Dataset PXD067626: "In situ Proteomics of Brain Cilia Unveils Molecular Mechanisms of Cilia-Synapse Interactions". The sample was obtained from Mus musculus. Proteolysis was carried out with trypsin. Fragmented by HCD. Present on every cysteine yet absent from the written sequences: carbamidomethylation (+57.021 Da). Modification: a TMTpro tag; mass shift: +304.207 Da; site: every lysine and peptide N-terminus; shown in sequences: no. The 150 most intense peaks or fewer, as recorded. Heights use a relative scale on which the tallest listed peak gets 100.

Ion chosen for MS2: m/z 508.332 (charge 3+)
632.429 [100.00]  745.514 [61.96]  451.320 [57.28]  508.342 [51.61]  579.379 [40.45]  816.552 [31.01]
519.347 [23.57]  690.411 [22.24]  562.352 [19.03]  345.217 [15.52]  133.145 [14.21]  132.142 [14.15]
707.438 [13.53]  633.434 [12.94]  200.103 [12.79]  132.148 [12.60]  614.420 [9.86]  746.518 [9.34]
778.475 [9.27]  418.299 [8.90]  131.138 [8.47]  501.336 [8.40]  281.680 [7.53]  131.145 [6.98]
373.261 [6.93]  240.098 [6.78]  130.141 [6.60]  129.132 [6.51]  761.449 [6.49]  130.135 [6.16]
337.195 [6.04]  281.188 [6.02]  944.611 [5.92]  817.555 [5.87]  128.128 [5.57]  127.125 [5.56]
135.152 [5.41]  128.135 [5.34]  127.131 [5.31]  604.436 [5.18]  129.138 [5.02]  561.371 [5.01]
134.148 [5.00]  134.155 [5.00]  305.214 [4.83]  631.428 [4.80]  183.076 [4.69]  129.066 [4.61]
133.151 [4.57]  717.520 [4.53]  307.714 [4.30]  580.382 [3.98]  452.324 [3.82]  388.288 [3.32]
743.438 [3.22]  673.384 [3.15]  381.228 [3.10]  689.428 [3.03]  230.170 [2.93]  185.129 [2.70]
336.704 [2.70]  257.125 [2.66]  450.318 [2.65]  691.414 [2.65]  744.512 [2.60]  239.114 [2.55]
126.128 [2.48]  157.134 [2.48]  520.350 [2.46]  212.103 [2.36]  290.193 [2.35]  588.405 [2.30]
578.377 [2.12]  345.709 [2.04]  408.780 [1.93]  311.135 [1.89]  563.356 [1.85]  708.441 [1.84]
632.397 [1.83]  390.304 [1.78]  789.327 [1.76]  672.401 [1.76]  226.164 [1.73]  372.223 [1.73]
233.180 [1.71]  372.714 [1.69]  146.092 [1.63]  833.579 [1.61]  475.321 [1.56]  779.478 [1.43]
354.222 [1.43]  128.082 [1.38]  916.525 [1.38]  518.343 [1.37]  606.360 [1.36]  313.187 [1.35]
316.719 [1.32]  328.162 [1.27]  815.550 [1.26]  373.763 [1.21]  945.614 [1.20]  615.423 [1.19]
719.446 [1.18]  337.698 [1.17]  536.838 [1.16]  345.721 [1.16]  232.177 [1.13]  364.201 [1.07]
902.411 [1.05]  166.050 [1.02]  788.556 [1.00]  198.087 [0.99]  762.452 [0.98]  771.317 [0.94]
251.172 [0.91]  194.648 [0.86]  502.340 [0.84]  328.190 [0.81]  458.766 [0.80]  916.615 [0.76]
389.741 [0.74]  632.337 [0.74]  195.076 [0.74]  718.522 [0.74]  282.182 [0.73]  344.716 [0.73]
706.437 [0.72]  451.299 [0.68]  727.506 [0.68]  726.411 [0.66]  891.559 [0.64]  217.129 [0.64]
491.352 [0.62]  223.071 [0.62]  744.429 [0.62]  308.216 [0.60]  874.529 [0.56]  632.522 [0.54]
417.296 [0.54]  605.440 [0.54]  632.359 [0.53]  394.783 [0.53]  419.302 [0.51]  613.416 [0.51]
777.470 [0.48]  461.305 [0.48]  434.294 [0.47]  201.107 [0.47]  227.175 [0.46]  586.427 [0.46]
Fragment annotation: y1 +K (451.320), y1++ (226.164), y2 +Q (579.379), y2++ (290.193), y3 +Q (707.438), y3++ (354.222), y4 +A (778.475), y4++ (389.741), y5 +L (891.559), b1 +L (418.299), b2 +T (519.347), b3 +L (632.429), b4 +L (745.514), b5 +A (816.552), b6 +Q (944.611), y1-NH3 (434.294), y2-H2O (561.371), y2-NH3 (562.352), y2-NH3++ (281.680), y3-H2O (689.428), y3-NH3 (690.411), y3-NH3++ (345.709), y4-NH3 (761.449), y4-NH3++ (381.228), y5-NH3 (874.529), b2-H2O (501.336), b3-H2O (614.420), b4-H2O (727.506), a1 (390.304), a2 (491.352), a3 (604.436), a4 (717.520), a5 (788.556), a6 (916.615), int(LA-CO) (157.134), int(LA) (185.129), int(AQ) (200.103), int(LL) (227.175), int(QQ) (257.125), int(LAQ) (313.187), int(AQQ) (328.162), intact tag (305.214), tag reporter (126.128), tag reporter (127.125), tag reporter (127.131), tag reporter (128.128), tag reporter (128.135), tag reporter (129.132), tag reporter (129.138), tag reporter (130.135), tag reporter (130.141), tag reporter (131.138), tag reporter (131.145), tag reporter (132.142), tag reporter (132.148), tag reporter (133.145), tag reporter (133.151), tag reporter (134.148), tag reporter (134.155), tag reporter (135.152), int(AQ) isotope (201.107), y2-NH3++ isotope (282.182), b1 isotope (419.302), y1 isotope (452.324), b2-H2O isotope (502.340), b2 isotope (520.350), y2-NH3 isotope (563.356), y2 isotope (580.382), a3 isotope (605.440), b3-H2O isotope (615.423), b3 isotope (633.434), y3-NH3 isotope (691.414), y3 isotope (708.441), a4 isotope (718.522), b4 isotope (746.518), y4-NH3 isotope (762.452), y4 isotope (779.478), b5 isotope (817.555), b6 isotope (945.614)
What it could be:
  LTLLAQQK [firm, 99%]
Mods: only the fixed ones; Molecular formula: C57[13C]14H125N13[15N]4O18; Monoisotopic mass: 1521.9740 Da; Cleavages seen: 7 of 7; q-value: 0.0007; From protein: Long-chain-fatty-acid--CoA ligase 4 (Acsl4, Q9QUJ7); Location: 623-630; Taxon: Mus musculus; Neutral mass: 1521.974 Da; Order not fixed by the main ion series: none